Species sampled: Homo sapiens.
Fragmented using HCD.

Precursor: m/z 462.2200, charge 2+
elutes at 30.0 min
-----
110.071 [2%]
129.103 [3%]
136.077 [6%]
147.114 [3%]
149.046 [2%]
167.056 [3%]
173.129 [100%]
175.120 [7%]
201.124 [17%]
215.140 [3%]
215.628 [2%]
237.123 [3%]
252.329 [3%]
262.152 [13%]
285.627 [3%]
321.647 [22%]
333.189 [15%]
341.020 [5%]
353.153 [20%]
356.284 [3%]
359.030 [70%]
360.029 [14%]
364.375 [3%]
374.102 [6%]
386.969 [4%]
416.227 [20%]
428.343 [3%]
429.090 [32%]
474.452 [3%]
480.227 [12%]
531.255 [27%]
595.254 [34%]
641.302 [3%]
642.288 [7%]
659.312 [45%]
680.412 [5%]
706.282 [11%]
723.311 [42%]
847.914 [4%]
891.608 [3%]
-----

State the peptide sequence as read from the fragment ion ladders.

With m/z 462.2200 and charge 2+, the precursor has a neutral mass of 922.425 Da.

From a start of water plus a proton (19.018), the y ions read from the C-terminal end:
y1 175.120: +156.102 = R
y2 262.152: +87.032 = S
y3 333.189: +71.037 = A
y4 480.227: +147.038 = M(+15.99)
y5 595.254: +115.027 = D
y6 723.311: +128.057 = Q
End of the y ladder to MH+: 200.12 = a gap consistent with L/I + S, or T + V

Reading, N- to C-terminus: <gap 200.12>QDM(+15.99)ASR (unresolved stretches are given as masses).

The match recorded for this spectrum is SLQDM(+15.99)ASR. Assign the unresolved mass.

Gap 200.12 -> SL (200.116)
The peptide's calculated mass is 922.418 Da.

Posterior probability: 99%
Fragment matches:
175.120	y1
262.152	y2
333.189	y3
480.227	y4
595.254	y5
723.311	y6
201.124	b2
416.227	y4-64
531.255	y5-64
659.312	y6-64
706.282	y6-17
353.153	y6-18^2
173.129	a2